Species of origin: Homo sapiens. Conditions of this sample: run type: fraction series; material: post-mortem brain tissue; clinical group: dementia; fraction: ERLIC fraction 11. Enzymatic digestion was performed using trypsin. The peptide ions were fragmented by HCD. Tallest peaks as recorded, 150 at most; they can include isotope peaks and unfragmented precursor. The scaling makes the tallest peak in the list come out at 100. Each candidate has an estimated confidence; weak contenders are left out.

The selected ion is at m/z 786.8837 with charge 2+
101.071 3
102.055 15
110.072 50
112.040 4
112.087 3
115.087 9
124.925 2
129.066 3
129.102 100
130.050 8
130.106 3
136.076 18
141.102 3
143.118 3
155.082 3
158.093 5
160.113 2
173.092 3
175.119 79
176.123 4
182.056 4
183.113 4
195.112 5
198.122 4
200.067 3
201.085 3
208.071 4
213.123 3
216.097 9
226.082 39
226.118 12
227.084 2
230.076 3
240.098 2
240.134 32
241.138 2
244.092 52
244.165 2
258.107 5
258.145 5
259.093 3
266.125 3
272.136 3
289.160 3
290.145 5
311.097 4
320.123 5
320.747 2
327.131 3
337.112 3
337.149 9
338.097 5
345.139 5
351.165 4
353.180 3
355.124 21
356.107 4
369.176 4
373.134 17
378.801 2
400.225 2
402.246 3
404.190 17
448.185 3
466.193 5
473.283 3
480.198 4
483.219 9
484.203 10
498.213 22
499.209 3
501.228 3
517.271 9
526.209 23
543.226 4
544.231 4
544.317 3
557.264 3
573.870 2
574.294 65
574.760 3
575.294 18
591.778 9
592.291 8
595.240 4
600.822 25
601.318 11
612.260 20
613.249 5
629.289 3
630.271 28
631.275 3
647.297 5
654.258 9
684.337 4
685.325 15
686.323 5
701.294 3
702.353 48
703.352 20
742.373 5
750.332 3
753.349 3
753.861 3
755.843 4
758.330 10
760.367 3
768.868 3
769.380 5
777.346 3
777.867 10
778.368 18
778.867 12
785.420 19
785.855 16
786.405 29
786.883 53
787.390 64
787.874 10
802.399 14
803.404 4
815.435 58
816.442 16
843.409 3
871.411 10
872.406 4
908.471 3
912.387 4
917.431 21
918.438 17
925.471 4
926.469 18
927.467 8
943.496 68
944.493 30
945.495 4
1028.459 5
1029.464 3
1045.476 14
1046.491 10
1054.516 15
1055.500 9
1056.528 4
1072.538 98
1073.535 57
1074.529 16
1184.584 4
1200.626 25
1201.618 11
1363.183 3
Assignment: [Acetyl]-SNEKEQLQGLNDR
Conf.: 0.99
Mods: acetylation on the N-terminus; Molecular formula: C63H105N21O26; Share of listed intensity explained: 65%; Protein's organism: Homo sapiens
Fragment ions: 1072.538 (y9) | 175.119 (y1) | 943.496 (y8) | 574.294 (y5) | 787.390 (precursor^2 isotope) | 815.435 (y7) | 1073.535 (y9 isotope) | 786.883 (precursor^2) | 244.092 (b2) | 702.353 (y6) | 226.082 (b2-H2O) | 240.134 (internal EK-H2O) | 944.493 (y8 isotope) | 630.271 (b5) | 1200.626 (y10) | 600.822 (y10^2) | 355.124 (b3-H2O) | 703.352 (y6 isotope) | 612.260 (b5-H2O) | 778.368 (precursor-NH3^2) | 575.294 (y5 isotope) | 926.469 (y8-NH3) | 404.190 (y3) | 373.134 (b3) | 1074.529 (y9 2nd isotope) | 816.442 (y7 isotope) | 102.055 (a1) | 685.325 (y6-NH3) | 1054.516 (y9-H2O) | 778.867 (precursor-NH3^2 isotope) | 601.318 (y10^2 isotope) | 871.411 (b7) | 758.330 (b6) | 484.203 (b4-NH3) | 517.271 (y4) | 1055.500 (y9-NH3) | 216.097 (a2) | 483.219 (b4-H2O) | 927.467 (y8-NH3 isotope) | 130.050 (b1) | 258.145 (internal EK) | 158.093 (y1-NH3) | 613.249 (b5-NH3) | 345.139 (a3) | 258.107 (internal EQ) | 686.323 (y6-NH3 isotope) | 290.145 (y2) | 872.406 (b7 isotope) | 945.495 (y8 2nd isotope) | 356.107 (b3-NH3) | 176.123 (y1 isotope) | 684.337 (y6-H2O) | 101.071 (imm(Q)) | 631.275 (b5 isotope) | 230.076 (internal ND) | 557.264 (y5-NH3) | 112.087 (imm(R-NH3)) | 501.228 (b4) | 272.136 (y2-H2O) | 227.084 (b2-H2O isotope) | 241.138 (internal EK-H2O isotope) | 240.098 (internal EQ-H2O)